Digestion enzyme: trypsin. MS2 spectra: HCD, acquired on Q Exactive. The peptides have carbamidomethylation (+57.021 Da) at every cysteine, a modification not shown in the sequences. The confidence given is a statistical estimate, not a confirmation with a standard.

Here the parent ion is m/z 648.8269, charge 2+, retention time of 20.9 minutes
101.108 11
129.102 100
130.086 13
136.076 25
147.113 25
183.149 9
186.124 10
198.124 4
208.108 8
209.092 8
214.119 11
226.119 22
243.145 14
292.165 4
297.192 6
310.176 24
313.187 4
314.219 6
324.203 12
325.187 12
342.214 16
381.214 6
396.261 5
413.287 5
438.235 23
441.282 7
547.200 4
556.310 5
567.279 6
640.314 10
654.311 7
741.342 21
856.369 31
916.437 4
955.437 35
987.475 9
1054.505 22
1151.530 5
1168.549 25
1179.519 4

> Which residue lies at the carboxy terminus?
K (lysine).

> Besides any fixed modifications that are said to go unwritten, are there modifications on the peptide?
Nope.

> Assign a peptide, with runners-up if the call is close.
KNVVDSSEGAYK
Match confidence: firm

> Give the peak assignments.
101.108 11 a1
129.102 100 y1-H2O
130.086 13 y1-NH3
136.076 25 Y immonium
147.113 25 y1
183.149 9 none
186.124 10 internal NV-CO
198.124 4 none
208.108 8 none
209.092 8 none
214.119 11 internal NV
226.119 22 b2-NH3
243.145 14 b2
292.165 4 y2-H2O
297.192 6 none
310.176 24 y2
313.187 4 internal NVV
314.219 6 a3
324.203 12 b3-H2O
325.187 12 b3-NH3
342.214 16 b3
381.214 6 y3
396.261 5 none
413.287 5 a4
438.235 23 y4
441.282 7 b4
547.200 4 none
556.310 5 b5
567.279 6 y5
640.314 10 precursor-NH3(2+)
654.311 7 y6
741.342 21 y7
856.369 31 y8
916.437 4 b9
955.437 35 y9
987.475 9 b10
1054.505 22 y10
1151.530 5 y11-NH3
1168.549 25 y11
1179.519 4 none

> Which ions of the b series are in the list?
b2, b3, b4, b5, b9 and b10.